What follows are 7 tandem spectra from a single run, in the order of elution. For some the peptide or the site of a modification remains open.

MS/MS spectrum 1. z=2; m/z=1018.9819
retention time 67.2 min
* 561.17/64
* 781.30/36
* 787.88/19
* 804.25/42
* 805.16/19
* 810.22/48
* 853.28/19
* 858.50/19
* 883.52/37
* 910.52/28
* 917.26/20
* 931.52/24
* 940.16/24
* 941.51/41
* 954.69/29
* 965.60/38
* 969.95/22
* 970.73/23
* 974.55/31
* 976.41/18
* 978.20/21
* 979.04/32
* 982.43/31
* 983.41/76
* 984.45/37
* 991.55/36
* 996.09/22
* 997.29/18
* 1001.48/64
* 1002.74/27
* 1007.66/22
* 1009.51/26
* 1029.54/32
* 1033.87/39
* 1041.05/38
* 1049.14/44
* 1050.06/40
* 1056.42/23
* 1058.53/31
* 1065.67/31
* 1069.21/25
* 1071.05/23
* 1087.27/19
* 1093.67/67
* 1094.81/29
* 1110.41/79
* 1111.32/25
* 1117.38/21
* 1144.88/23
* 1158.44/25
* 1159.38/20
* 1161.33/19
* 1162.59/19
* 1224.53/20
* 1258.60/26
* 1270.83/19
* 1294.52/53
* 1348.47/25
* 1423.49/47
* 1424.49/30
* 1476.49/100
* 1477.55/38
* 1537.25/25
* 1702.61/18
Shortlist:
1. NAEN(+0.98)AIEALKEYEPEMGK (75%)
2. N(+0.98)AENAIEALKEYEPEMGK (20%)
Matched peaks for the leading candidate:
* 561.17/64 = y5
* 781.30/36 = ?
* 787.88/19 = ?
* 804.25/42 = y14^2
* 805.16/19 = ?
* 810.22/48 = ?
* 853.28/19 = y7
* 858.50/19 = ?
* 883.52/37 = ?
* 910.52/28 = ?
* 917.26/20 = ?
* 931.52/24 = ?
* 940.16/24 = ?
* 941.51/41 = ?
* 954.69/29 = ?
* 965.60/38 = ?
* 969.95/22 = ?
* 970.73/23 = ?
* 974.55/31 = ?
* 976.41/18 = ?
* 978.20/21 = ?
* 979.04/32 = ?
* 982.43/31 = y8
* 983.41/76 = ?
* 984.45/37 = ?
* 991.55/36 = ?
* 996.09/22 = ?
* 997.29/18 = ?
* 1001.48/64 = ?
* 1002.74/27 = ?
* 1007.66/22 = ?
* 1009.51/26 = ?
* 1029.54/32 = ?
* 1033.87/39 = ?
* 1041.05/38 = ?
* 1049.14/44 = ?
* 1050.06/40 = ?
* 1056.42/23 = ?
* 1058.53/31 = ?
* 1065.67/31 = ?
* 1069.21/25 = ?
* 1071.05/23 = ?
* 1087.27/19 = ?
* 1093.67/67 = ?
* 1094.81/29 = ?
* 1110.41/79 = y9
* 1111.32/25 = y9 isotope
* 1117.38/21 = ?
* 1144.88/23 = ?
* 1158.44/25 = ?
* 1159.38/20 = ?
* 1161.33/19 = ?
* 1162.59/19 = ?
* 1224.53/20 = ?
* 1258.60/26 = ?
* 1270.83/19 = ?
* 1294.52/53 = y11
* 1348.47/25 = ?
* 1423.49/47 = y12
* 1424.49/30 = y12 isotope
* 1476.49/100 = b13
* 1477.55/38 = b13 isotope
* 1537.25/25 = ?
* 1702.61/18 = b15

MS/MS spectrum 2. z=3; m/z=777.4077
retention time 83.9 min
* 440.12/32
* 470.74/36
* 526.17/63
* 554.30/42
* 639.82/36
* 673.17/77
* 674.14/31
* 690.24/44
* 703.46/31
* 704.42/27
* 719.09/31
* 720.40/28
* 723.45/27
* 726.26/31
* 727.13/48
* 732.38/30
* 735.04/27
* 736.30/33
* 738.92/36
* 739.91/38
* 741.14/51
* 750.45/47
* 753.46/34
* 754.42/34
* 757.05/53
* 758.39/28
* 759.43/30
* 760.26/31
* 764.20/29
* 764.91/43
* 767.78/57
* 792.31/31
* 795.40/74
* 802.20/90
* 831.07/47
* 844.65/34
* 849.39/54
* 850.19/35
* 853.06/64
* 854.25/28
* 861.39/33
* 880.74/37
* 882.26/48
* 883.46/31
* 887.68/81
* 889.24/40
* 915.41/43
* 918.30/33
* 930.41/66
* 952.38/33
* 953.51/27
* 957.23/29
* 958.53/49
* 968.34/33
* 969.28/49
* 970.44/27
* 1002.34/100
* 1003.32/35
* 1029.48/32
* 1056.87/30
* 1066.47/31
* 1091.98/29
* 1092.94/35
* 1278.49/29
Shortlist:
1. VVELLADIVQNSSLEDSQ(+0.98)IEK (30%)
2. VVELLADIVQNSSLEDSQIEK selected as M+1 (20%)
Matched peaks for the leading candidate:
* 440.12/32 = ?
* 470.74/36 = ?
* 526.17/63 = ?
* 554.30/42 = b5
* 639.82/36 = ?
* 673.17/77 = ?
* 674.14/31 = ?
* 690.24/44 = y12^2
* 703.46/31 = ?
* 704.42/27 = ?
* 719.09/31 = ?
* 720.40/28 = y6
* 723.45/27 = ?
* 726.26/31 = ?
* 727.13/48 = ?
* 732.38/30 = ?
* 735.04/27 = ?
* 736.30/33 = ?
* 738.92/36 = ?
* 739.91/38 = ?
* 741.14/51 = ?
* 750.45/47 = ?
* 753.46/34 = ?
* 754.42/34 = ?
* 757.05/53 = ?
* 758.39/28 = ?
* 759.43/30 = ?
* 760.26/31 = ?
* 764.20/29 = ?
* 764.91/43 = ?
* 767.78/57 = ?
* 792.31/31 = ?
* 795.40/74 = ?
* 802.20/90 = ?
* 831.07/47 = ?
* 844.65/34 = ?
* 849.39/54 = y7
* 850.19/35 = y7 isotope
* 853.06/64 = ?
* 854.25/28 = ?
* 861.39/33 = ?
* 880.74/37 = ?
* 882.26/48 = ?
* 883.46/31 = ?
* 887.68/81 = ?
* 889.24/40 = y16^2
* 915.41/43 = ?
* 918.30/33 = ?
* 930.41/66 = ?
* 952.38/33 = b9
* 953.51/27 = ?
* 957.23/29 = ?
* 958.53/49 = ?
* 968.34/33 = ?
* 969.28/49 = ?
* 970.44/27 = ?
* 1002.34/100 = y18^2
* 1003.32/35 = ?
* 1029.48/32 = ?
* 1056.87/30 = ?
* 1066.47/31 = y19^2
* 1091.98/29 = ?
* 1092.94/35 = b20^2
* 1278.49/29 = ?

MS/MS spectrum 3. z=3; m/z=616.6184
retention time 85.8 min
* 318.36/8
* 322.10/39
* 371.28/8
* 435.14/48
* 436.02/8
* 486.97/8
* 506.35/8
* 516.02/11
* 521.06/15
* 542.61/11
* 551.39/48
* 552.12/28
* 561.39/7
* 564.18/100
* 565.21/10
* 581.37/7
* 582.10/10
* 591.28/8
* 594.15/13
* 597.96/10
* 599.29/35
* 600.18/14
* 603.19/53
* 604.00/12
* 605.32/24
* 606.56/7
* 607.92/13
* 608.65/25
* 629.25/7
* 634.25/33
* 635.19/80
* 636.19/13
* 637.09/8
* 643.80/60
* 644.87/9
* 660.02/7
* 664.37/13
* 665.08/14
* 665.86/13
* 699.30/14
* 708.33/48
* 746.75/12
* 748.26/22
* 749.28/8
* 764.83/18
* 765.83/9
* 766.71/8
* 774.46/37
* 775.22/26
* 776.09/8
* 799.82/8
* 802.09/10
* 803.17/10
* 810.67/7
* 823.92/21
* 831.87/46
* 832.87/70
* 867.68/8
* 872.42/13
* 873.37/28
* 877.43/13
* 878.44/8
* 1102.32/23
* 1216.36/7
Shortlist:
1. NADGYIDAEELAEIFR + a sodium ion in place of a proton (+21.982 Da) (site open) (90%)
Matched peaks:
* 318.36/8 = ?
* 322.10/39 = y2
* 371.28/8 = ?
* 435.14/48 = y3
* 436.02/8 = y3 isotope
* 486.97/8 = ?
* 506.35/8 = ?
* 516.02/11 = ?
* 521.06/15 = b5
* 542.61/11 = ?
* 551.39/48 = ?
* 552.12/28 = ?
* 561.39/7 = ?
* 564.18/100 = y4
* 565.21/10 = y4 isotope
* 581.37/7 = ?
* 582.10/10 = ?
* 591.28/8 = ?
* 594.15/13 = ?
* 597.96/10 = ?
* 599.29/35 = ?
* 600.18/14 = ?
* 603.19/53 = ?
* 604.00/12 = ?
* 605.32/24 = ?
* 606.56/7 = ?
* 607.92/13 = y10^2
* 608.65/25 = ?
* 629.25/7 = ?
* 634.25/33 = b6
* 635.19/80 = y5
* 636.19/13 = y5 isotope
* 637.09/8 = ?
* 643.80/60 = ?
* 644.87/9 = ?
* 660.02/7 = ?
* 664.37/13 = y11^2
* 665.08/14 = ?
* 665.86/13 = ?
* 699.30/14 = ?
* 708.33/48 = ?
* 746.75/12 = ?
* 748.26/22 = y6
* 749.28/8 = y6 isotope
* 764.83/18 = ?
* 765.83/9 = ?
* 766.71/8 = ?
* 774.46/37 = y13^2
* 775.22/26 = ?
* 776.09/8 = ?
* 799.82/8 = ?
* 802.09/10 = ?
* 803.17/10 = ?
* 810.67/7 = ?
* 823.92/21 = ?
* 831.87/46 = y14^2
* 832.87/70 = ?
* 867.68/8 = y15^2
* 872.42/13 = ?
* 873.37/28 = ?
* 877.43/13 = y7
* 878.44/8 = y7 isotope
* 1102.32/23 = ?
* 1216.36/7 = ?

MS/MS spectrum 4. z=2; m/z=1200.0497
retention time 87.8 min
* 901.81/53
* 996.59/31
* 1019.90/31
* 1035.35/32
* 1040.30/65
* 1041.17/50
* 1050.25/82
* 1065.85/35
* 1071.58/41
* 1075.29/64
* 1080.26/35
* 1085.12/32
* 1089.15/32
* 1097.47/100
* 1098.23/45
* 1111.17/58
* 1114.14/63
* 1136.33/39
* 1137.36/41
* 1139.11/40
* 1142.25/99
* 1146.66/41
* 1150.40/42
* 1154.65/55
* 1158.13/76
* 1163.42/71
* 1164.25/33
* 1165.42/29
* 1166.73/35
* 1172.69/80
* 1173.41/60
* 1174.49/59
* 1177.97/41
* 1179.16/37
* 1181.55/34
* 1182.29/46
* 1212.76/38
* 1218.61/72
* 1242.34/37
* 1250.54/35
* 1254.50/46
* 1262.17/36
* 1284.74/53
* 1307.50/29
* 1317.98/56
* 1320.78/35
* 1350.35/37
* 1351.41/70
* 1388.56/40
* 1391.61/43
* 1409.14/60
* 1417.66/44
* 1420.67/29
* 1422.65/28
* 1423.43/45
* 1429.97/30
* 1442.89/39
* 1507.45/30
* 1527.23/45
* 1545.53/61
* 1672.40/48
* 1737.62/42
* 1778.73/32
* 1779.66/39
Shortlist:
1. NGFPYFSYDLGSGDTSTMIPTK selected as M+1 (70%)
Matched peaks:
* 901.81/53 = ?
* 996.59/31 = ?
* 1019.90/31 = ?
* 1035.35/32 = ?
* 1040.30/65 = ?
* 1041.17/50 = ?
* 1050.25/82 = ?
* 1065.85/35 = ?
* 1071.58/41 = ?
* 1075.29/64 = ?
* 1080.26/35 = ?
* 1085.12/32 = ?
* 1089.15/32 = ?
* 1097.47/100 = ?
* 1098.23/45 = ?
* 1111.17/58 = ?
* 1114.14/63 = y20^2
* 1136.33/39 = ?
* 1137.36/41 = y11
* 1139.11/40 = ?
* 1142.25/99 = ?
* 1146.66/41 = ?
* 1150.40/42 = ?
* 1154.65/55 = ?
* 1158.13/76 = ?
* 1163.42/71 = ?
* 1164.25/33 = ?
* 1165.42/29 = ?
* 1166.73/35 = ?
* 1172.69/80 = ?
* 1173.41/60 = ?
* 1174.49/59 = ?
* 1177.97/41 = ?
* 1179.16/37 = ?
* 1181.55/34 = ?
* 1182.29/46 = ?
* 1212.76/38 = ?
* 1218.61/72 = ?
* 1242.34/37 = ?
* 1250.54/35 = ?
* 1254.50/46 = ?
* 1262.17/36 = ?
* 1284.74/53 = ?
* 1307.50/29 = y13
* 1317.98/56 = ?
* 1320.78/35 = ?
* 1350.35/37 = ?
* 1351.41/70 = ?
* 1388.56/40 = ?
* 1391.61/43 = ?
* 1409.14/60 = ?
* 1417.66/44 = ?
* 1420.67/29 = ?
* 1422.65/28 = y14
* 1423.43/45 = ?
* 1429.97/30 = ?
* 1442.89/39 = ?
* 1507.45/30 = ?
* 1527.23/45 = ?
* 1545.53/61 = ?
* 1672.40/48 = ?
* 1737.62/42 = ?
* 1778.73/32 = ?
* 1779.66/39 = ?

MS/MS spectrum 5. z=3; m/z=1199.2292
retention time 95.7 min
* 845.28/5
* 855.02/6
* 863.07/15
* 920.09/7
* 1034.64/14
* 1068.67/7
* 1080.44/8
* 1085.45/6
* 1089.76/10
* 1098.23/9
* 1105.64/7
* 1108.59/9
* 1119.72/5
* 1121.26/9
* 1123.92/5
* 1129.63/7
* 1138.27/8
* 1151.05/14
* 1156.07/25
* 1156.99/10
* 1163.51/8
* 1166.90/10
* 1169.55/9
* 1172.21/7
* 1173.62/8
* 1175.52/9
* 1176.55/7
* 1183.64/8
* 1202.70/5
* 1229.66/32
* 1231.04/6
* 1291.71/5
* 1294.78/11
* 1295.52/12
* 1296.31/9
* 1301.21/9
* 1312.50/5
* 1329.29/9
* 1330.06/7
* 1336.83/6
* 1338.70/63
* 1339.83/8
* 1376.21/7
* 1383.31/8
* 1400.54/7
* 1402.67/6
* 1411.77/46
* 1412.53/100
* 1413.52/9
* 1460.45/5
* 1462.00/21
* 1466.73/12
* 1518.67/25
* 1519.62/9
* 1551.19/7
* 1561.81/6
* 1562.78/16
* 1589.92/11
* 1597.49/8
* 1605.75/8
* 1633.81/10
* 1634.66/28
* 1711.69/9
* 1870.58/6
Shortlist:
1. AGAEGSSNVFSMFDQTQ(+0.98)IQEFKEAFTVIDQNR (35%)
2. AGAEGSSNVFSMFDQTQIQ(+0.98)EFKEAFTVIDQNR (25%)
3. AGAEGSSNVFSMFDQTQIQEFKEAFTVIDQN(+0.98)R (10%)
4. AGAEGSSNVFSMFDQTQIQEFKEAFTVIDQ(+0.98)NR (10%)
Matched peaks for the leading candidate:
* 845.28/5 = y7
* 855.02/6 = ?
* 863.07/15 = y14^2
* 920.09/7 = ?
* 1034.64/14 = y17^2
* 1068.67/7 = ?
* 1080.44/8 = ?
* 1085.45/6 = ?
* 1089.76/10 = y18-H2O^2 or y28^3
* 1098.23/9 = ?
* 1105.64/7 = ?
* 1108.59/9 = ?
* 1119.72/5 = ?
* 1121.26/9 = ?
* 1123.92/5 = ?
* 1129.63/7 = b21-H2O^2
* 1138.27/8 = ?
* 1151.05/14 = ?
* 1156.07/25 = y19^2
* 1156.99/10 = ?
* 1163.51/8 = ?
* 1166.90/10 = ?
* 1169.55/9 = ?
* 1172.21/7 = ?
* 1173.62/8 = ?
* 1175.52/9 = y10-NH3 or y31^3
* 1176.55/7 = ?
* 1183.64/8 = ?
* 1202.70/5 = b22^2
* 1229.66/32 = y20^2
* 1231.04/6 = ?
* 1291.71/5 = ?
* 1294.78/11 = ?
* 1295.52/12 = y21^2
* 1296.31/9 = ?
* 1301.21/9 = ?
* 1312.50/5 = ?
* 1329.29/9 = ?
* 1330.06/7 = ?
* 1336.83/6 = ?
* 1338.70/63 = y22^2
* 1339.83/8 = ?
* 1376.21/7 = b25^2
* 1383.31/8 = ?
* 1400.54/7 = b14
* 1402.67/6 = ?
* 1411.77/46 = ?
* 1412.53/100 = y23^2
* 1413.52/9 = ?
* 1460.45/5 = ?
* 1462.00/21 = y24^2
* 1466.73/12 = ?
* 1518.67/25 = y25^2
* 1519.62/9 = ?
* 1551.19/7 = ?
* 1561.81/6 = ?
* 1562.78/16 = ?
* 1589.92/11 = ?
* 1597.49/8 = ?
* 1605.75/8 = y27^2
* 1633.81/10 = ?
* 1634.66/28 = y28^2
* 1711.69/9 = b31^2
* 1870.58/6 = ?

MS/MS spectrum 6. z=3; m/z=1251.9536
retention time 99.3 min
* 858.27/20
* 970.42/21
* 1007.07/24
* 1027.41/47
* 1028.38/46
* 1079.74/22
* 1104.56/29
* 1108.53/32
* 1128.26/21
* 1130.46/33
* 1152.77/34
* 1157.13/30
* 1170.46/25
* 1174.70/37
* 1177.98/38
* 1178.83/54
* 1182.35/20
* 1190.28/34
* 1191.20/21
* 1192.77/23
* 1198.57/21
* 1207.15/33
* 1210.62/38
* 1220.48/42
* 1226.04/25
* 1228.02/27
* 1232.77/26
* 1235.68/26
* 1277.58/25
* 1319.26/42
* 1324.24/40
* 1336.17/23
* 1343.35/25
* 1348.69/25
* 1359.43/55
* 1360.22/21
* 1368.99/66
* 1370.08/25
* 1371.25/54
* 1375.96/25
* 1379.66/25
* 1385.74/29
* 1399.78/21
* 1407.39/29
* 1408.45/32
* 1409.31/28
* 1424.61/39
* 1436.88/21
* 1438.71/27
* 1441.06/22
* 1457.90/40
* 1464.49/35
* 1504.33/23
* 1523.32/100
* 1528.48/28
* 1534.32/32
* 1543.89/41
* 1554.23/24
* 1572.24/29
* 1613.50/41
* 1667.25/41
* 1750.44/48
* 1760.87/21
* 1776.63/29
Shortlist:
1. LNALNGLLEGSNSLSC(+57.02)VSSELTDTSYGPNLLEGLSK selected as M+1 (60%)
2. LNALN(+0.98)GLLEGSNSLSC(+57.02)VSSELTDTSYGPNLLEGLSK (20%)
Matched peaks for the leading candidate:
* 858.27/20 = ?
* 970.42/21 = y9
* 1007.07/24 = ?
* 1027.41/47 = y10
* 1028.38/46 = ?
* 1079.74/22 = ?
* 1104.56/29 = ?
* 1108.53/32 = ?
* 1128.26/21 = ?
* 1130.46/33 = b22^2
* 1152.77/34 = ?
* 1157.13/30 = ?
* 1170.46/25 = ?
* 1174.70/37 = ?
* 1177.98/38 = ?
* 1178.83/54 = ?
* 1182.35/20 = ?
* 1190.28/34 = ?
* 1191.20/21 = ?
* 1192.77/23 = ?
* 1198.57/21 = ?
* 1207.15/33 = ?
* 1210.62/38 = ?
* 1220.48/42 = ?
* 1226.04/25 = ?
* 1228.02/27 = ?
* 1232.77/26 = ?
* 1235.68/26 = y23^2
* 1277.58/25 = y12
* 1319.26/42 = ?
* 1324.24/40 = ?
* 1336.17/23 = y25^2
* 1343.35/25 = ?
* 1348.69/25 = ?
* 1359.43/55 = ?
* 1360.22/21 = ?
* 1368.99/66 = ?
* 1370.08/25 = ?
* 1371.25/54 = ?
* 1375.96/25 = ?
* 1379.66/25 = y26^2 or b14-NH3
* 1385.74/29 = ?
* 1399.78/21 = ?
* 1407.39/29 = ?
* 1408.45/32 = y27^2
* 1409.31/28 = ?
* 1424.61/39 = ?
* 1436.88/21 = ?
* 1438.71/27 = ?
* 1441.06/22 = b28^2
* 1457.90/40 = ?
* 1464.49/35 = ?
* 1504.33/23 = ?
* 1523.32/100 = ?
* 1528.48/28 = ?
* 1534.32/32 = ?
* 1543.89/41 = ?
* 1554.23/24 = b30^2
* 1572.24/29 = ?
* 1613.50/41 = ?
* 1667.25/41 = ?
* 1750.44/48 = ?
* 1760.87/21 = ?
* 1776.63/29 = ?

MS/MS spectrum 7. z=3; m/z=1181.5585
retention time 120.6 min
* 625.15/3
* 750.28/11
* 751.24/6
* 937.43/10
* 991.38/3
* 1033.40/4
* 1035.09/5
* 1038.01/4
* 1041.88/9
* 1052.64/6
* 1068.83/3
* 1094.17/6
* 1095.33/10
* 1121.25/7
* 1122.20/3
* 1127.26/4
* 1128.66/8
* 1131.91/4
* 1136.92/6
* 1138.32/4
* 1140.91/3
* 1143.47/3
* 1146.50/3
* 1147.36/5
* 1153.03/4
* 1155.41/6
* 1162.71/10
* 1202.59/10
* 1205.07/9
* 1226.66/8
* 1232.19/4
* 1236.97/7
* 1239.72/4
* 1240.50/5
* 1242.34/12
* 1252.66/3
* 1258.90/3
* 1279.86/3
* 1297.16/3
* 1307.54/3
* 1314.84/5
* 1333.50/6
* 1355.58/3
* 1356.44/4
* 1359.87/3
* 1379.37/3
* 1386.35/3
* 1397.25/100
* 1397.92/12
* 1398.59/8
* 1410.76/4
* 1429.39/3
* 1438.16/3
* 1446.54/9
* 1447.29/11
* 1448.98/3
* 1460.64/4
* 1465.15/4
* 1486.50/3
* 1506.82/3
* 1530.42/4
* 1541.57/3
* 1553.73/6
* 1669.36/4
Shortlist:
1. N(+0.98)GYTTIVPDFFVGQEPWDPAGDWSTFPAWLK (50%)
Matched peaks:
* 625.15/3 = ?
* 750.28/11 = b7
* 751.24/6 = b7 isotope
* 937.43/10 = y16^2
* 991.38/3 = ?
* 1033.40/4 = ?
* 1035.09/5 = ?
* 1038.01/4 = ?
* 1041.88/9 = ?
* 1052.64/6 = ?
* 1068.83/3 = ?
* 1094.17/6 = ?
* 1095.33/10 = ?
* 1121.25/7 = ?
* 1122.20/3 = ?
* 1127.26/4 = ?
* 1128.66/8 = ?
* 1131.91/4 = ?
* 1136.92/6 = ?
* 1138.32/4 = ?
* 1140.91/3 = ?
* 1143.47/3 = ?
* 1146.50/3 = ?
* 1147.36/5 = ?
* 1153.03/4 = ?
* 1155.41/6 = ?
* 1162.71/10 = ?
* 1202.59/10 = ?
* 1205.07/9 = ?
* 1226.66/8 = ?
* 1232.19/4 = ?
* 1236.97/7 = ?
* 1239.72/4 = ?
* 1240.50/5 = ?
* 1242.34/12 = ?
* 1252.66/3 = ?
* 1258.90/3 = ?
* 1279.86/3 = ?
* 1297.16/3 = ?
* 1307.54/3 = y11
* 1314.84/5 = ?
* 1333.50/6 = ?
* 1355.58/3 = b12
* 1356.44/4 = ?
* 1359.87/3 = ?
* 1379.37/3 = ?
* 1386.35/3 = ?
* 1397.25/100 = y24^2
* 1397.92/12 = ?
* 1398.59/8 = ?
* 1410.76/4 = ?
* 1429.39/3 = ?
* 1438.16/3 = ?
* 1446.54/9 = y25^2
* 1447.29/11 = ?
* 1448.98/3 = ?
* 1460.64/4 = ?
* 1465.15/4 = b26^2
* 1486.50/3 = ?
* 1506.82/3 = ?
* 1530.42/4 = ?
* 1541.57/3 = ?
* 1553.73/6 = y27^2
* 1669.36/4 = ?

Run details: The peptides result from digestion with trypsin. Peptides were fragmented with CID. Fragment m/z values are accurate only to about 0.5.